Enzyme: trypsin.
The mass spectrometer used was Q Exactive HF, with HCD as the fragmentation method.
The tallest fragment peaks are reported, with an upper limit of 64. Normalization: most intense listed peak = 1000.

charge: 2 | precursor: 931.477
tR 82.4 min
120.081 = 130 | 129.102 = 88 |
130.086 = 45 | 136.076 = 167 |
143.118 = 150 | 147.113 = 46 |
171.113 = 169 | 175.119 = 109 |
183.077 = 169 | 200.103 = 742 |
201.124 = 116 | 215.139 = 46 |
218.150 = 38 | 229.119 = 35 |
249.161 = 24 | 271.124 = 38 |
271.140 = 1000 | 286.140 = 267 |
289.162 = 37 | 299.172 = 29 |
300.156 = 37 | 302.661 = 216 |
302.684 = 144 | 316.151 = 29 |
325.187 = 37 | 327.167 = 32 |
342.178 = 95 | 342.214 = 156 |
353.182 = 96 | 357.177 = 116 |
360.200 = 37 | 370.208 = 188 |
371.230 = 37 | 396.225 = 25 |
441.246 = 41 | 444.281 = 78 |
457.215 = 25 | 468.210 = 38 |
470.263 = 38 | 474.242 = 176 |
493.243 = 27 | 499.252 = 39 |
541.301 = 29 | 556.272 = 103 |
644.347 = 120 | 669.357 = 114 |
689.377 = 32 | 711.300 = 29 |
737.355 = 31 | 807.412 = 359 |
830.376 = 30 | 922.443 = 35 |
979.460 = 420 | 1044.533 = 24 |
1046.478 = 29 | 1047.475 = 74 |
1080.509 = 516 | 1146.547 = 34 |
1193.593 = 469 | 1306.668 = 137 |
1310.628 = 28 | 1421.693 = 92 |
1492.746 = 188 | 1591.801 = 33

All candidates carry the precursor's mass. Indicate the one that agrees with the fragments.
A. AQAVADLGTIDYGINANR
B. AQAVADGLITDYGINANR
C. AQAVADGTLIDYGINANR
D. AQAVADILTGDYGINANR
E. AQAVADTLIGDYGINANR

Best fit: D
Count the b and y ions that match: 18 for A, 16 for B, 16 for C, 20 for D and 17 for E.

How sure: 99%
Ions assigned: 175.119 -> y1 | 289.162 -> y2 | 360.200 -> y3 | 474.242 -> y4 | 644.347 -> y6 | 807.412 -> y7 | 922.443 -> y8 | 979.460 -> y9 | 1080.509 -> y10 | 1193.593 -> y11 | 1306.668 -> y12 | 1421.693 -> y13 | 1492.746 -> y14 | 1591.801 -> y15 | 200.103 -> b2 | 271.140 -> b3 | 370.208 -> b4 | 441.246 -> b5 | 556.272 -> b6 | 669.357 -> b7 | 457.215 -> y4-NH3 | 183.077 -> b2-NH3 | 353.182 -> b4-NH3 | 342.214 -> a4 | 143.118 -> internal AV-CO | 171.113 -> internal AV | 201.124 -> internal DI-CO | 215.139 -> internal LT | 229.119 -> internal DI | 286.140 -> internal VAD | 299.172 -> internal QAV | 300.156 -> internal ADI | 357.177 -> internal AVAD | 136.076 -> imm. Y